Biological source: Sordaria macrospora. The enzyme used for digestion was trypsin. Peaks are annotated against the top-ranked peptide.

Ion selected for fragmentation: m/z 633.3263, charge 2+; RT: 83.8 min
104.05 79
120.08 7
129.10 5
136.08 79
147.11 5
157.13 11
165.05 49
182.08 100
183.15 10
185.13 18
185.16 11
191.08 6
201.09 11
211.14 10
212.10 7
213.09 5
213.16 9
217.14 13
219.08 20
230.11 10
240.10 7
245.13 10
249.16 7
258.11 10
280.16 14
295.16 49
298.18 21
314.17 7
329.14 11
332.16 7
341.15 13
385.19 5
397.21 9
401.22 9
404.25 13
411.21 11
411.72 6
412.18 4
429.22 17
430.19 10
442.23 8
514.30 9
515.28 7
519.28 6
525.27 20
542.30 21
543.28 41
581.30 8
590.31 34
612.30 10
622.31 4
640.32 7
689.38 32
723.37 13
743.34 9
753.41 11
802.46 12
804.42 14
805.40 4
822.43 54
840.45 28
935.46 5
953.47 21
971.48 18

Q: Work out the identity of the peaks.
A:
104.05 → Imm-M
136.08 → Imm-Y
157.13 → a2
182.08 → y1
183.15 → int. PL-CO
185.13 → b2
191.08 → int. SM-CO
201.09 → int. AE
211.14 → int. PL
212.10 → int. QT-H2O
217.14 → int. ML-CO
219.08 → int. SM
230.11 → int. QT
240.10 → int. EQ-H2O
245.13 → int. ML
258.11 → int. EQ
280.16 → int. PLS-H2O
295.16 → y2
298.18 → int. PLS
314.17 → b3
329.14 → int. AEQ
332.16 → int. LSM
429.22 → int. PLSM
430.19 → int. AEQT
442.23 → b4
515.28 → a5
525.27 → b5-H2O
542.30 → int. PLSML
543.28 → b5
622.31 → b6-H2O
640.32 → b6
723.37 → y6
753.41 → b7
822.43 → b8-H2O
840.45 → b8
935.46 → y8-NH3
953.47 → b9-H2O
971.48 → b9

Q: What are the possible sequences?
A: LAEQTPLSMLY
Conf.: very high, 99%

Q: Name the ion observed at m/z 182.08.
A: The annotation at m/z 182.08 is y1, which stands for the last residue (Y), charge 1+.

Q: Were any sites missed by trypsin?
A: It has none.